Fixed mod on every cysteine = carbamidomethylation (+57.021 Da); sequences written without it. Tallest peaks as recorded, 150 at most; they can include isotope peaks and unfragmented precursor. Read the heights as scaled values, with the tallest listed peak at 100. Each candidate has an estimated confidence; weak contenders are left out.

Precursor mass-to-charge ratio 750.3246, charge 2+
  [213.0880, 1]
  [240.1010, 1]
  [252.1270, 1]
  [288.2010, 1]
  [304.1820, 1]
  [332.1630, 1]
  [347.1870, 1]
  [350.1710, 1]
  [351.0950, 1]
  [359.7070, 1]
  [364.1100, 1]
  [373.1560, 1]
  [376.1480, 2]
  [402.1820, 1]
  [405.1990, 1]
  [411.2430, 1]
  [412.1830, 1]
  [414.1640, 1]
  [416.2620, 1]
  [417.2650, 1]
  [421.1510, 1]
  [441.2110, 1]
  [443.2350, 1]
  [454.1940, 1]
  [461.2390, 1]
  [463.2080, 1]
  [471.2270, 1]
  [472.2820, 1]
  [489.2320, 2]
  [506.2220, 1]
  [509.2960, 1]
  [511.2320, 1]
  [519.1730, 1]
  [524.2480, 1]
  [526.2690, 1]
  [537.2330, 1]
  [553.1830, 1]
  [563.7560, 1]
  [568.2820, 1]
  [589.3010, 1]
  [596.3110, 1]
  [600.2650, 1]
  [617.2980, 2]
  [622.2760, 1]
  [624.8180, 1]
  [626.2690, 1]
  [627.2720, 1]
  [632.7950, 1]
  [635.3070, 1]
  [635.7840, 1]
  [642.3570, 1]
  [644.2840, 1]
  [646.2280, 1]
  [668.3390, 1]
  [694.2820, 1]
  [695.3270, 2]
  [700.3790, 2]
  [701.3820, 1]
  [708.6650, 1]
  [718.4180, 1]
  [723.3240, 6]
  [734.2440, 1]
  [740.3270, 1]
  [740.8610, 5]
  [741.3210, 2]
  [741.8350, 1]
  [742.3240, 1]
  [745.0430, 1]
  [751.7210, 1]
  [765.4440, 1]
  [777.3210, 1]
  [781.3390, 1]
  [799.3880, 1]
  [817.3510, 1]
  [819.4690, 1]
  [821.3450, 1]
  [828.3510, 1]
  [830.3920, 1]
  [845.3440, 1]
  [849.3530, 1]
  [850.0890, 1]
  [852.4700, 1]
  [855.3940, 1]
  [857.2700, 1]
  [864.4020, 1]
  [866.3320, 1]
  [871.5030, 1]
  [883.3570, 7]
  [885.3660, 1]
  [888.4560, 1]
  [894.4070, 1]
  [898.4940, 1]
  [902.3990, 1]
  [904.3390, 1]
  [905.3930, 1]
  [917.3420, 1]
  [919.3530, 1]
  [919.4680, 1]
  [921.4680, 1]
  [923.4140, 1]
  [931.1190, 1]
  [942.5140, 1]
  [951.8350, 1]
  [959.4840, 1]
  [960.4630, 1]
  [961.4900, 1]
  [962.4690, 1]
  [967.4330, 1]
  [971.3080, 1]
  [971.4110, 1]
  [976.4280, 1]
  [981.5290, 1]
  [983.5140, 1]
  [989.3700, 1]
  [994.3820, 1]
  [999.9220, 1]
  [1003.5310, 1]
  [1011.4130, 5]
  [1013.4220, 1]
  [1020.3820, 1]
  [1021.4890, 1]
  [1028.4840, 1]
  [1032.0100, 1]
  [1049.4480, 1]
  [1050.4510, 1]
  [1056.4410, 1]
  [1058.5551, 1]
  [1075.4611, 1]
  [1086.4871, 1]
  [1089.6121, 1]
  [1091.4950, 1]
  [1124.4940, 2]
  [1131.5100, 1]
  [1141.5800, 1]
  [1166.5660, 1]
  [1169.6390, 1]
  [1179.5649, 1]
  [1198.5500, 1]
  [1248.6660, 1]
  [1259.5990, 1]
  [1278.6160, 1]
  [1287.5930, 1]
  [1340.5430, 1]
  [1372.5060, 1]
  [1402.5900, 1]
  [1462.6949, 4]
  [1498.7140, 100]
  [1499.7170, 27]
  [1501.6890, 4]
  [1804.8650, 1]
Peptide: PDYIQCPYCQR
Confidence: 0.90
Precursor error: +0.9 ppm; Share of listed intensity explained: 16%; Protein's organism: Mus musculus; Specificity: one end was not made by the enzyme
Peak identities: b_2 at 213.0880 | b_3 at 376.1480 | a_4 at 461.2390 | y_3 at 463.2080 | b_4-H2O at 471.2270 | b_4 at 489.2320 | a_5 at 589.3010 | b_5-NH3 at 600.2650 | b_5 at 617.2980 | y_4 at 626.2690 | y_4 M+1 at 627.2720 | y_9++ at 644.2840 | y_5 at 723.3240 | prec-H2O++ at 741.3210 | b_6 at 777.3210 | y_6-NH3 at 866.3320 | y_6 at 883.3570 | y_7-NH3 at 994.3820 | y_7 at 1011.4130 | y_8 at 1124.4940 | y_10 at 1402.5900

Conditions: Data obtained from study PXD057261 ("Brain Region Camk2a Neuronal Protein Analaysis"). The sample material stems from Mus musculus. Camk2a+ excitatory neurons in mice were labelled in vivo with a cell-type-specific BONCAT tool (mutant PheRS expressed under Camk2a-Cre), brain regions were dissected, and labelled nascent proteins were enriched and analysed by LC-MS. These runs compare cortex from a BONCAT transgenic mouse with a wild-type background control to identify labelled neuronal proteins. Recorded for this sample: extract: BONCAT-labelled protein enrichment (DBCO beads). Proteins were digested with trypsin. Instrument for these spectra: timsTOF Pro.